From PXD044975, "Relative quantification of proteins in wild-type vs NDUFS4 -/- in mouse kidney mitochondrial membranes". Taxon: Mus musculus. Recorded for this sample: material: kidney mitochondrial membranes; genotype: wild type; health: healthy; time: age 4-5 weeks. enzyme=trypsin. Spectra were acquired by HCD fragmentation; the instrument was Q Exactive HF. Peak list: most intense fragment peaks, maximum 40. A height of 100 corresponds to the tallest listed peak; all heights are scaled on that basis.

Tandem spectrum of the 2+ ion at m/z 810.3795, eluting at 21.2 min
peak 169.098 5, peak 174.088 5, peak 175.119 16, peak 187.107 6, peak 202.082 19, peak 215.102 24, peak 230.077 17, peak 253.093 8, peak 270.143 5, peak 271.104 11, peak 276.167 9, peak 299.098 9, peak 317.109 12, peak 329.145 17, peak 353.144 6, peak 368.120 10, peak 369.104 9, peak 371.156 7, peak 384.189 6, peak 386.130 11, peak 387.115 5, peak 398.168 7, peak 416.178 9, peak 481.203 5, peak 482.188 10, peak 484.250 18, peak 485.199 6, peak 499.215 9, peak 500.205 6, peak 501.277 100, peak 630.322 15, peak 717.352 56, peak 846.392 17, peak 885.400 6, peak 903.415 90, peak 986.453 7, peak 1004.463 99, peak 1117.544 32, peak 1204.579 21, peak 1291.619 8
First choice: VDNSSLTGESEPQTR
Match confidence: 99%
Modifications: none
Molecular formula: C64H106N20O29
Precursor error: +0.6 ppm
Matched intensity: 77%
Residues the ladder does not order: V1-D2, T7-G8, P12-Q13
Assigned peaks: 501.277: y4 | 1004.463: y9 | 903.415: b9 | 1117.544: y10 | 215.102: b2 | 1204.579: y11 | 202.082: internal-NS | 484.250: y4-NH3 | 329.145: b3 | 846.392: y7 | 230.077: internal-DN | 175.119: y1 | 630.322: y5 | 317.109: internal-DNS | 299.098: internal-DNS-H2O | 276.167: y2 | 416.178: b4 | 1291.619: y12 | 986.453: y9-H2O | 398.168: b4-H2O | 485.199: b5-H2O | 885.400: b9-H2O | 187.107: a2 | 174.088: internal-NS-CO